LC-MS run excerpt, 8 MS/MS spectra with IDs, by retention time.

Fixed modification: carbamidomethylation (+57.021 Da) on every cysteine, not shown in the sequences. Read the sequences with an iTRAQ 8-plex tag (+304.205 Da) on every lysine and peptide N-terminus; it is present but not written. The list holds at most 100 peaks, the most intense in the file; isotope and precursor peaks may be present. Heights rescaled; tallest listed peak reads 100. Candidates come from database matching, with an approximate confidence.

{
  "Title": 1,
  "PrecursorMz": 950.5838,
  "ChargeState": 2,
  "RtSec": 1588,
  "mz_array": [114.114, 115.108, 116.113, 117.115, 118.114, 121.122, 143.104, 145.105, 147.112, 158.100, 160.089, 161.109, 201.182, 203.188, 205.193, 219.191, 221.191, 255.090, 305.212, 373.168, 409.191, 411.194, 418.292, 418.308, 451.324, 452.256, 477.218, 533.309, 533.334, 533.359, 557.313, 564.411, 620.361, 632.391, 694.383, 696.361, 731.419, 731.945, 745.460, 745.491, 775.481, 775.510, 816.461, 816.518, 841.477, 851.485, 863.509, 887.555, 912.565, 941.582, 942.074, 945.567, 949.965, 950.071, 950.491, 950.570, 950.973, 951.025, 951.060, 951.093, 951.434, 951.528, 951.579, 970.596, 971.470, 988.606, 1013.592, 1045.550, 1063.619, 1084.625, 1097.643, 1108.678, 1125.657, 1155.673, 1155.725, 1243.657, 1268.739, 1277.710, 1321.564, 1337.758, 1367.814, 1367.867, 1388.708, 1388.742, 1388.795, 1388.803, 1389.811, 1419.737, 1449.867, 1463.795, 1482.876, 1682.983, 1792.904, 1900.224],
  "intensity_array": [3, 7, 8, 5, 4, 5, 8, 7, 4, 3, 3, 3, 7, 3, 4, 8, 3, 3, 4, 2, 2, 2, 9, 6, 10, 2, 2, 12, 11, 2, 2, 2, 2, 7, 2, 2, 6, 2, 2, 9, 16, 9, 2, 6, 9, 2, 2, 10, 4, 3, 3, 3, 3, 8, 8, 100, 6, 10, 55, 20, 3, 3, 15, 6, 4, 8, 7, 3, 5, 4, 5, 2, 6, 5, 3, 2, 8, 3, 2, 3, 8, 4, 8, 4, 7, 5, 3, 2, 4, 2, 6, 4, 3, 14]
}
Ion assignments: 451.324: y1 +K, 564.411: y2 +L, 775.510: y4 +PN, 912.565: y5 +H, 1013.592: y6 +T, 1084.625: y7 +A, 1155.673: y8 +A, 1268.739: y9 +L, 1367.814: y10 +V, 1482.876: y11 +D, 418.292: b1 +L, 533.334: b2 +D, 632.391: b3 +V, 745.491: b4 +L, 816.518: b5 +A, 887.555: b6 +A, 988.606: b7 +T, 1125.657: b8 +H, 1449.867: b11 +PNL, 970.596: b7-H2O, 941.582: parent-H2O^2+, 305.212: whole tag, 114.114: tag reporter, 115.108: tag reporter, 116.113: tag reporter, 117.115: tag reporter, 118.114: tag reporter, 121.122: tag reporter
Match: LDVLAATHPNLK
Conf.: confident, 99%

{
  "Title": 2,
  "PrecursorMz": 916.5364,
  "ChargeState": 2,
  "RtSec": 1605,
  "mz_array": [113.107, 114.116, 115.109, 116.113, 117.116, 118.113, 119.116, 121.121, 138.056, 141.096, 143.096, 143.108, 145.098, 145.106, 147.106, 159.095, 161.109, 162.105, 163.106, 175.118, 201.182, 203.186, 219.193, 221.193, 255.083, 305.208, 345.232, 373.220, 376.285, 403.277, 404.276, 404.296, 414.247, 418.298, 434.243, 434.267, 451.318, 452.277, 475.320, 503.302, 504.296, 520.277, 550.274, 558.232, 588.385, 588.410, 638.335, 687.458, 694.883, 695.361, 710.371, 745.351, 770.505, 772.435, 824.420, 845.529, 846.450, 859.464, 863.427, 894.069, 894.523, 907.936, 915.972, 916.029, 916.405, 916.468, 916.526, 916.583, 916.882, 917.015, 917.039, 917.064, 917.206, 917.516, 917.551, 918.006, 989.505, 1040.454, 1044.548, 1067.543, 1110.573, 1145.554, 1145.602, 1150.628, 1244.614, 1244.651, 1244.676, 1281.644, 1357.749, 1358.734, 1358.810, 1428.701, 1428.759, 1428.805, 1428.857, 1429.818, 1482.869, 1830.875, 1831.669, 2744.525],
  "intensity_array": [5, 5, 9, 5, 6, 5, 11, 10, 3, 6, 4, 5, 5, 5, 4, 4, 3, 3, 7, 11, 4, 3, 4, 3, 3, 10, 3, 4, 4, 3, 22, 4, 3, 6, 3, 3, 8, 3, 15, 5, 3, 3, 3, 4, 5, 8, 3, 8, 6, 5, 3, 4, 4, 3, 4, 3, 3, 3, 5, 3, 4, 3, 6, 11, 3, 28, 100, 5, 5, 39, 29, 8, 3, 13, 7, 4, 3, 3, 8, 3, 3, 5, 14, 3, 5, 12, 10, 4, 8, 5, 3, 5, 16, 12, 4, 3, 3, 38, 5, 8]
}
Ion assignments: 175.118: y1 +R, 345.232: y3 +AV, 772.435: y8, 859.464: y9 +S, 1044.548: y12 +GGA, 1145.602: y13 +T, 1244.651: y14 +V, 1357.749: y15 +I, 1428.759: y16 +A, 404.276: b1 +V, 475.320: b2 +A, 588.410: b3 +I, 687.458: b4 +V, 845.529: b6 +TG, 1358.810: b13, 770.505: b5-H2O, 376.285: a1, 916.526: parent^2+, 113.107: tag reporter, 114.116: tag reporter, 115.109: tag reporter, 116.113: tag reporter, 117.116: tag reporter, 118.113: tag reporter, 119.116: tag reporter, 121.121: tag reporter
Match: VAIVTGGASGIGAEAVR
Conf.: confident, 99%

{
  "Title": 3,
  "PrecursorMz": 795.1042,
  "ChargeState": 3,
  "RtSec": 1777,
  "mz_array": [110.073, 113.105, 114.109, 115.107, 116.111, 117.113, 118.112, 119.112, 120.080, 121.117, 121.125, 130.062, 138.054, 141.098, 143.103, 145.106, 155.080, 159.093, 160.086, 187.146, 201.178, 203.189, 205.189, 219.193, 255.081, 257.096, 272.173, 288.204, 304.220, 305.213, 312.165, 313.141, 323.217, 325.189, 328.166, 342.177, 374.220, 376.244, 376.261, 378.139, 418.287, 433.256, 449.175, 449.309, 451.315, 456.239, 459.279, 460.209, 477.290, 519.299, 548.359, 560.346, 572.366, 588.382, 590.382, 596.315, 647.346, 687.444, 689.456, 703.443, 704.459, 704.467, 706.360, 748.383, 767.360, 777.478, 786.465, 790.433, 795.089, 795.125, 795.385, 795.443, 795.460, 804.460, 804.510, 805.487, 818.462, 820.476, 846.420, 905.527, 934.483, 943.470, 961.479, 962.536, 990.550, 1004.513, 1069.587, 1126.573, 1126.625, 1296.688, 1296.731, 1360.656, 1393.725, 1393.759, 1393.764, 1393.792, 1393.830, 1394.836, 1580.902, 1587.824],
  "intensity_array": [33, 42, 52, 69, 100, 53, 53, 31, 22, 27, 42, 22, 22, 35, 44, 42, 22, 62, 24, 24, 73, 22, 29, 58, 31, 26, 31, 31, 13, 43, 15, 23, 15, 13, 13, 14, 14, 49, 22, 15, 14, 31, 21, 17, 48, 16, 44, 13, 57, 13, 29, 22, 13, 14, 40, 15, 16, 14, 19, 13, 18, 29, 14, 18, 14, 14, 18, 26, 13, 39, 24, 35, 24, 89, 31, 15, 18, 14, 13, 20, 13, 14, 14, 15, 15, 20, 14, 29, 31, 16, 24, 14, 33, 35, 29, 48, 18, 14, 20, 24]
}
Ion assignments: 451.315: y1 +K, 548.359: y2 +P, 704.467: y3 +R, 1069.587: y6 +YSD, 1126.625: y7 +G, 1296.731: y9 +GL, 1393.764: y10 +P, 790.433: y11^2+ +W, 376.244: b1 +A, 477.290: b2 +T, 590.382: b3 +I, 689.456: b4 +V, 804.460: b5 +D, 990.550: b6 +W, 687.444: y3-NH3, 459.279: b2-H2O, 572.366: b3-H2O, 786.465: b5-H2O, 449.309: a2, 159.093: immonium W, 305.213: whole tag, 113.105: tag reporter, 114.109: tag reporter, 115.107: tag reporter, 116.111: tag reporter, 117.113: tag reporter, 118.112: tag reporter, 119.112: tag reporter, 121.117: tag reporter
Match: ATIVDWPGLGYSDRPK
Conf.: confident, 99%

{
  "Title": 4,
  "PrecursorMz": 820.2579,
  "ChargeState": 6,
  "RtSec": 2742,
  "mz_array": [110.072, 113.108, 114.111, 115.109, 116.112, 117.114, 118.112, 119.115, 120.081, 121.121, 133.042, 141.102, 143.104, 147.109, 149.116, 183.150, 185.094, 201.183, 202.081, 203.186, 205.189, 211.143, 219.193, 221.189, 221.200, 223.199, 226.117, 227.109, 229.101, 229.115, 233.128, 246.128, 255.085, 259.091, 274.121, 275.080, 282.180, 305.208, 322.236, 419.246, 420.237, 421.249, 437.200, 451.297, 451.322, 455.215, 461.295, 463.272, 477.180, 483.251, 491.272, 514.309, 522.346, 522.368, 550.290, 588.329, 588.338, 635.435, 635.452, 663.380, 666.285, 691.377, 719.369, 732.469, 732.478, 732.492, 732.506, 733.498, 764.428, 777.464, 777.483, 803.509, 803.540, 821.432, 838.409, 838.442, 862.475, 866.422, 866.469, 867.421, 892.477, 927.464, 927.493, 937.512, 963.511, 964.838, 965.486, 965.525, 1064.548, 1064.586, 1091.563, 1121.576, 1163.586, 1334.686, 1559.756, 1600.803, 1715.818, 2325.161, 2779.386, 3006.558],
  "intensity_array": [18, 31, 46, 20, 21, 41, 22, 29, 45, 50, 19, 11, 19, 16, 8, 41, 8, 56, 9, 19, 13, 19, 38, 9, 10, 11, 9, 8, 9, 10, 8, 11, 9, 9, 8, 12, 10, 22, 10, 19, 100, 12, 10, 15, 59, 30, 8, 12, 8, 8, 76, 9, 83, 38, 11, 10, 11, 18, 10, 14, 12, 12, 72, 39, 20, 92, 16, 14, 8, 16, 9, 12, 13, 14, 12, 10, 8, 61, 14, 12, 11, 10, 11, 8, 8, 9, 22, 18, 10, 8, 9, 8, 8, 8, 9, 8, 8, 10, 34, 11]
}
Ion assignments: 451.322: y1 +K, 522.346: y2 +A, 635.435: y3 +L, 732.492: y4 +P, 803.540: y5 +A, 420.237: b1 +D, 491.272: b2 +A, 588.329: b3 +P, 719.369: b4 +M, 866.422: b5 +F, 965.525: b6 +V, 1064.586: b7 +V, 1121.576: b8 +G, 1334.686: b10 +VN, 1600.803: b12 +EH, 2325.161: b15 +EYK, 2779.386: b19, 964.838: b20^3+ +I, 3006.558: y22-H2O, 463.272: a2, 691.377: a4, 838.442: a5, 937.512: a6, 282.180: internal-LAP, 455.215: internal-PELD, 862.475: internal-HEYK, 110.072: immonium H, 133.042: immonium C(cam), 113.108: tag reporter, 114.111: tag reporter, 115.109: tag reporter, 116.112: tag reporter, 117.114: tag reporter, 118.112: tag reporter, 119.115: tag reporter, 121.121: tag reporter, 733.498: y4 13C, 867.421: b5 13C
Match: DAPMFVVGVNEHEYKPELDIISNASCTTNCLAPLAK
Conf.: confident, 99%

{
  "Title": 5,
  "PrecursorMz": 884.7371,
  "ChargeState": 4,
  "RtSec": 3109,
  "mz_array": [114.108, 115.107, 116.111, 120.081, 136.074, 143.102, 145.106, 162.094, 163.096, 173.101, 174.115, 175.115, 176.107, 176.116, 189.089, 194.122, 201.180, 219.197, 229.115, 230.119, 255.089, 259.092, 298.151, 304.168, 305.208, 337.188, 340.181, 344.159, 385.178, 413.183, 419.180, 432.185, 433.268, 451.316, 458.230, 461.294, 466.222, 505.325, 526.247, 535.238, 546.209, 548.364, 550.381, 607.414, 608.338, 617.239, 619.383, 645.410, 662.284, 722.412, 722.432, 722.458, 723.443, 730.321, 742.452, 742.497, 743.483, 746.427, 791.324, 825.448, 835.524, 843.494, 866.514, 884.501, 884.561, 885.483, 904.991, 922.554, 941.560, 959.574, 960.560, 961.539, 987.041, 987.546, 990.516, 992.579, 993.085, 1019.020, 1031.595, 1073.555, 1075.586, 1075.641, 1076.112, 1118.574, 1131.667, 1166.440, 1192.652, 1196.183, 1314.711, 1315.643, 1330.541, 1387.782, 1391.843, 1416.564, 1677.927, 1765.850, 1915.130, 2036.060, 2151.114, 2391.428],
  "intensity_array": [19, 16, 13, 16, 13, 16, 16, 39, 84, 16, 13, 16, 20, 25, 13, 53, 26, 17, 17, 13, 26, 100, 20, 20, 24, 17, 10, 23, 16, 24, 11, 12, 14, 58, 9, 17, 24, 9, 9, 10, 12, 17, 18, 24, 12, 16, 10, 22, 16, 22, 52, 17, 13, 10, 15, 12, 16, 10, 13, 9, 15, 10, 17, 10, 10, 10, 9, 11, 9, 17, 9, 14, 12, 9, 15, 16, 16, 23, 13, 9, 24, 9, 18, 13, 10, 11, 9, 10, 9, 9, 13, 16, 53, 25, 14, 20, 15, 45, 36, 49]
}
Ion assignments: 451.316: y1 +K, 550.381: y2 +V, 607.414: y3 +G, 461.294: b2 +GV, 608.338: b3 +M[+15.9949], 990.516: b7, 1118.574: b8 +Q, 1314.711: b10 +PV, 1677.927: b13 +ILH, 904.991: b14^2+ +M, 961.539: b15^2+ +L, 1075.586: b17^2+ +DI, 114.108: tag reporter, 115.107: tag reporter, 116.111: tag reporter
Match: GVM[+15.9949]LGPDQPVILHMLDIPPAAESLNGVK
Conf.: fairly confident, 90%

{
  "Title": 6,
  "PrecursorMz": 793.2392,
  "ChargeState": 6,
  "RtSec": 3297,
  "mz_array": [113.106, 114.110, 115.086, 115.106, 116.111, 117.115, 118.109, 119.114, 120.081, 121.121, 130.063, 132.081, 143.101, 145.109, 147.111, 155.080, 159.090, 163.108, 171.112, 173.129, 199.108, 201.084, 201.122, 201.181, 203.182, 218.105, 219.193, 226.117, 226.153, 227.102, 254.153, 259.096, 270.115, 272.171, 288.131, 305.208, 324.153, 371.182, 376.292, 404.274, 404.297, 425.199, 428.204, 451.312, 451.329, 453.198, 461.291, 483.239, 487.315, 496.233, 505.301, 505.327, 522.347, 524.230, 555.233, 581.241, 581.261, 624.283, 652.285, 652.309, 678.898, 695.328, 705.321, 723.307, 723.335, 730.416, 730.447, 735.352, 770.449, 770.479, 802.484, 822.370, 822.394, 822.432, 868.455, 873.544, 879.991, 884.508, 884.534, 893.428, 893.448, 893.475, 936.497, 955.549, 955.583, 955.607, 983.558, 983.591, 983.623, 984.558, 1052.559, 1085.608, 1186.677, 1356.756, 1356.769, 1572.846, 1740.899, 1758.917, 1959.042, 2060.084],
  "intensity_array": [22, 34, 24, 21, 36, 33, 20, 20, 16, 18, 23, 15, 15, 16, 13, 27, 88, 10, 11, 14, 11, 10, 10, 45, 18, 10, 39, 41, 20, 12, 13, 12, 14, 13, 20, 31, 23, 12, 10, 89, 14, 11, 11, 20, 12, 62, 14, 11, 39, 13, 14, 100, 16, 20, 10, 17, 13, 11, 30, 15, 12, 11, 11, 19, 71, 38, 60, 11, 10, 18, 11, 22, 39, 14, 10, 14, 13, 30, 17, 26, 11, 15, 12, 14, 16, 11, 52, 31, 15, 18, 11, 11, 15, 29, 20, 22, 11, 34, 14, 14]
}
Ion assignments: 451.312: y1 +K, 770.479: y3 +RY, 1085.608: y6 +SLD, 1186.677: y7 +T, 1356.769: y9 +GL, 678.898: y9^2+, 1572.846: y11 +TD, 1758.917: y12 +W, 1959.042: y14 +TV, 2060.084: y15 +T, 404.274: b1 +V, 505.327: b2 +T, 730.447: b4 +PQ, 884.508: b6 +PG, 983.591: b7 +V, 1740.899: y12-H2O, 487.315: b2-H2O, 376.292: a1, 955.583: a7, 324.153: internal-PPE, 453.198: internal-PPEE, 524.230: internal-PPEEA, 159.090: immonium W, 113.106: tag reporter, 114.110: tag reporter, 115.106: tag reporter, 116.111: tag reporter, 117.115: tag reporter, 118.109: tag reporter, 119.114: tag reporter, 121.121: tag reporter
Match: VTPQPGVPPEEAGAAVAAESSTGTWTTVWTDGLTSLDRYK
Conf.: fairly confident, 90%

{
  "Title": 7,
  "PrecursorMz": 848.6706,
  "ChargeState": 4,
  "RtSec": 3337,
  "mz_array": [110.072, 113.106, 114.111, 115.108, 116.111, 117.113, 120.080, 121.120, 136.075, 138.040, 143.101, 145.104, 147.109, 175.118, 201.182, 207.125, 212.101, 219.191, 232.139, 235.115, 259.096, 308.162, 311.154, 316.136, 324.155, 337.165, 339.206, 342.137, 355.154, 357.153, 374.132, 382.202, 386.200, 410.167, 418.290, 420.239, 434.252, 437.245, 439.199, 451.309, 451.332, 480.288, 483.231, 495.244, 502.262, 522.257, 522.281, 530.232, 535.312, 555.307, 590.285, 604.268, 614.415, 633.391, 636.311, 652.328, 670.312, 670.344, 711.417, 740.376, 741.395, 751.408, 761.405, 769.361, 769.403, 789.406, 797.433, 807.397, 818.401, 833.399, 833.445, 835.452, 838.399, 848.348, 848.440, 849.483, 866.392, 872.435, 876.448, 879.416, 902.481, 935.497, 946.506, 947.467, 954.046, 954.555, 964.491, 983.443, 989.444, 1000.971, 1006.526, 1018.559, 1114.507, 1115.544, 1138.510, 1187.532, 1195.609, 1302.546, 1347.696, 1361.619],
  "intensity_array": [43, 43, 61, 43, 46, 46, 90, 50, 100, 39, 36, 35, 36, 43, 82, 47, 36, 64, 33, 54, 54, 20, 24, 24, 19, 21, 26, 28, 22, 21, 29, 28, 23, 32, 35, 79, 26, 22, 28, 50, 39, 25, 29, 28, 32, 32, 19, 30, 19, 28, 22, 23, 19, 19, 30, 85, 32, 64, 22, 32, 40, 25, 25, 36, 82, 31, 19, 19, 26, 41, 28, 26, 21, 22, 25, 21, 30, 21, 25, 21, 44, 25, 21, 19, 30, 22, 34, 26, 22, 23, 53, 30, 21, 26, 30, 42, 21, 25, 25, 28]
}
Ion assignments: 175.118: y1 +R, 522.257: y4 +PSY, 1347.696: y11, 1000.971: y16^2+, 420.239: b1 +D, 670.344: b3 +YS, 769.403: b4 +V, 502.262: b6^2+ +PH, 818.401: b11^2+, 789.406: y6-NH3, 495.244: y8-NH3^2+, 652.328: b3-H2O, 555.307: a2, 410.167: internal-DFF, 110.072: immonium H, 136.075: immonium Y, 113.106: tag reporter, 114.111: tag reporter, 115.108: tag reporter, 116.111: tag reporter, 117.113: tag reporter, 121.120: tag reporter
Match: DYSVPHLFQEDFFDILDAEQRPSYR
Conf.: fairly confident, 90%

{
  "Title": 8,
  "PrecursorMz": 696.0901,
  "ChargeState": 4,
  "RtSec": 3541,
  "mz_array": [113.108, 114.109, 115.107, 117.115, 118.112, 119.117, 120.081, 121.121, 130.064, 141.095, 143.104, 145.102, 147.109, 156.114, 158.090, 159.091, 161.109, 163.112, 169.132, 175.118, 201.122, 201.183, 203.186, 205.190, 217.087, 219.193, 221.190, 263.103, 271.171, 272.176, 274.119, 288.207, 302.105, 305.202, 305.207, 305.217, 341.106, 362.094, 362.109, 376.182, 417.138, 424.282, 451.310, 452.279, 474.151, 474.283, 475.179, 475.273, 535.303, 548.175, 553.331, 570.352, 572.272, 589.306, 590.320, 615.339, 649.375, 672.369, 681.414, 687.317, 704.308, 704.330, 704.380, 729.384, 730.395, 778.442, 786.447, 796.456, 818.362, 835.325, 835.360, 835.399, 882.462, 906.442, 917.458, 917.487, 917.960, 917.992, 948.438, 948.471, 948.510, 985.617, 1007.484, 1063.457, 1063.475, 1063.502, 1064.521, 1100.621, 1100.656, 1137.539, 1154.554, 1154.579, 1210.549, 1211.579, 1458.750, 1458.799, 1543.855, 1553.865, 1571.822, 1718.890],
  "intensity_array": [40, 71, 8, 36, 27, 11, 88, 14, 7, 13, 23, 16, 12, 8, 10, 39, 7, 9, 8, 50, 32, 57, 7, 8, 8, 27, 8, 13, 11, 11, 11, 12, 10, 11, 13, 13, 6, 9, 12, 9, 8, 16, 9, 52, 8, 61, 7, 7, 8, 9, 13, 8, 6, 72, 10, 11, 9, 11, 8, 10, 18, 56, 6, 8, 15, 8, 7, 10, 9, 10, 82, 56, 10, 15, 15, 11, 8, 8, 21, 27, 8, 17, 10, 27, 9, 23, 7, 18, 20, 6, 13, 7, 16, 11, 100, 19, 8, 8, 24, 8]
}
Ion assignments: 175.118: y1 +R, 288.207: y2 +L, 474.283: y3 +W, 589.306: y4 +D, 704.330: y5 +D, 835.360: y6 +M, 948.471: y7 +I, 1063.475: y8 +D, 1210.549: y9 +F, 452.279: b1 +F, 553.331: b2 +T, 985.617: b3 +K, 1100.656: b4 +D, 615.339: b5^2+ +E, 672.369: b6^2+ +N, 1458.750: b7 +D, 1571.822: b8 +L, 1718.890: b9 +F, 917.487: b10^2+ +D, 1154.579: b14^2+, 158.090: y1-NH3, 271.171: y2-NH3, 572.272: y4-NH3, 687.317: y5-NH3, 818.362: y6-NH3, 1553.865: b8-H2O, 424.282: a1, 1543.855: a8, 263.103: internal-FD, 376.182: internal-DLF, 417.138: internal-DDW, 475.179: internal-DIMD, 548.175: internal-MDDW, 649.375: internal-TKD, 159.091: immonium W, 113.108: tag reporter, 114.109: tag reporter, 115.107: tag reporter, 117.115: tag reporter, 118.112: tag reporter, 119.117: tag reporter, 121.121: tag reporter, 917.992: b10^2+ 13C
Match: FTKDENDLFDIMDDWLR
Conf.: confident, 99%

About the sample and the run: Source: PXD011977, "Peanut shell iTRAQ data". This one is from Arachis hypogaea. Recorded for this sample: run type: fraction series; material: shell; extract: high-pH reversed-phase peptide fraction; itraq channels: mixed treatment conditions. The protease here was trypsin. What were the spectra measured on? TripleTOF 5600.